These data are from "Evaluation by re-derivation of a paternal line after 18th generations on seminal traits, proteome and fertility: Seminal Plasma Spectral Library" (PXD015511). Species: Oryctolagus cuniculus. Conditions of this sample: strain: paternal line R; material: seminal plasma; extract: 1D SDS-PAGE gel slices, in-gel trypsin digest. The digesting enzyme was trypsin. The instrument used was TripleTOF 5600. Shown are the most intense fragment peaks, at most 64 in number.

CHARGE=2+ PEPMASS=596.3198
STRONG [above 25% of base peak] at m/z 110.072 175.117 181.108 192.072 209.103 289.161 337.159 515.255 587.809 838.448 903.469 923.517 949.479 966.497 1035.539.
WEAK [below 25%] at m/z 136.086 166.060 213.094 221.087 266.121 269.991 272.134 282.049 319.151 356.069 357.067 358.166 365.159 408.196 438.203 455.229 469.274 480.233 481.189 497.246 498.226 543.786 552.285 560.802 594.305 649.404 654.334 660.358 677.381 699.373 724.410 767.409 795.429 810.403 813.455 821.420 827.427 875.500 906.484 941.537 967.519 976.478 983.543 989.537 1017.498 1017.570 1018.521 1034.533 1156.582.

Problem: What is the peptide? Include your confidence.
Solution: AHQALRPENR [high, 99%]

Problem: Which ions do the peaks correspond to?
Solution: 110.072 immonium H, 175.117 y1, 181.108 a2, 209.103 b2, 266.121 internal HQ, 272.134 y2-NH3, 289.161 y2, 319.151 b3-H2O, 337.159 b3, 408.196 b4, 497.246 y4-H2O, 498.226 y4-NH3, 515.255 y4, 552.285 y9-NH3++, 560.802 y9++, 587.809 p-NH3++, 654.334 y5-NH3, 660.358 b6-NH3, 677.381 b6, 767.409 y6-NH3, 838.448 y7-NH3, 903.469 b8, 966.497 y8-NH3, 983.543 y8

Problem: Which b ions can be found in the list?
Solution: b2, b3, b4, b6 and b8.